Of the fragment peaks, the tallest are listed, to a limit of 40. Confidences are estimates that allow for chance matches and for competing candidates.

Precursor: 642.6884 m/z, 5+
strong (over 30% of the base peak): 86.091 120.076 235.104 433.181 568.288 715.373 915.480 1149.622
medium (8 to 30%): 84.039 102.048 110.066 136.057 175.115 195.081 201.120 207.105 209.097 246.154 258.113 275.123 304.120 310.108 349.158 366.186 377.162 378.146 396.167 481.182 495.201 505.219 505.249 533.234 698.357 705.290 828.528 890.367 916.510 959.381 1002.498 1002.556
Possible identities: {"QFHHGDGQSFNAEDFDDIFSSIFGQHAR": 0.60, "something unlisted": 0.40}
Annotated peaks:
m/z 175.115: y1
m/z 246.154: y2
m/z 568.288: y5
m/z 715.373: y6
m/z 915.480: y8
m/z 1002.498: y9
m/z 366.186: y3-17
m/z 396.167: b3-17
m/z 533.234: b4-17
m/z 890.367: b8-17

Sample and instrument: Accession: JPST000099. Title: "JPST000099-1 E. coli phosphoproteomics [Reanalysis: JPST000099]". Sampled organism(s): Escherichia coli. Recorded for this sample: extract: phosphopeptide enrichment. Proteins were cut into peptides with trypsin. Mass spectrometer: TripleTOF 5600.